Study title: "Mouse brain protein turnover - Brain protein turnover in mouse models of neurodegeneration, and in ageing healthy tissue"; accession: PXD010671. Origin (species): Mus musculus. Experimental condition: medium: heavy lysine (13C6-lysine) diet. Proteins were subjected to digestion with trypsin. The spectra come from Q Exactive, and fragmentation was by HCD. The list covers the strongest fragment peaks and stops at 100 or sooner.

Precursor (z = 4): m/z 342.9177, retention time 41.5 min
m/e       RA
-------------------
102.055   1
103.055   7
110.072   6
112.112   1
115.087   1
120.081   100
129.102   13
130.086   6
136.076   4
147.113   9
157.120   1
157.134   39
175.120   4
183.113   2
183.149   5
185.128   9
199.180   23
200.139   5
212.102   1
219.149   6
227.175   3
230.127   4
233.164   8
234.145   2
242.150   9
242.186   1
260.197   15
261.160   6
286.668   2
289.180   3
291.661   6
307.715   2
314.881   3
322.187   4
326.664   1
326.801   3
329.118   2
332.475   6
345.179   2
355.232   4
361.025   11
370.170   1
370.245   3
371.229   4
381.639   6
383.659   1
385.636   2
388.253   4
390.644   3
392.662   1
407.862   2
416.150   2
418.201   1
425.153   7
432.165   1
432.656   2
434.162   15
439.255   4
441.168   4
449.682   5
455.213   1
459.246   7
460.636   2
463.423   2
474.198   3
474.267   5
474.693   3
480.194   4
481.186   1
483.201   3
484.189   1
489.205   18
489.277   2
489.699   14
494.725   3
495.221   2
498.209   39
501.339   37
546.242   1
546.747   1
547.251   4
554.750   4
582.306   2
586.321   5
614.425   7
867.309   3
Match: FLIPNASQPESK with a calcium ion in place of two protons (+37.947 Da) (unlocalised) (confidence 90%)
From protein: 14-3-3 protein zeta/delta (Ywhaz, P63101) | Protein positions: 104-115 | Precursor neutral mass: 1367.642 Da
Fragment matches:
* 147.113 = y(1)
* 234.145 = y(2)
* 392.662 = y(7)++
* 449.682 = y(8)++
* 498.209 = y(9)++
* 554.750 = y(10)++
* 261.160 = b(2)
* 129.102 = y(1)-H2O
* 130.086 = y(1)-NH3
* 383.659 = y(7)-H2O++
* 441.168 = y(8)-NH3++
* 489.205 = y(9)-H2O++
* 489.699 = y(9)-NH3++
* 546.242 = y(10)-NH3++
* 233.164 = a(2)
* 370.170 = int(PNAS)
* 120.081 = Imm-F
* 546.747 = y(10)-NH3++ isotope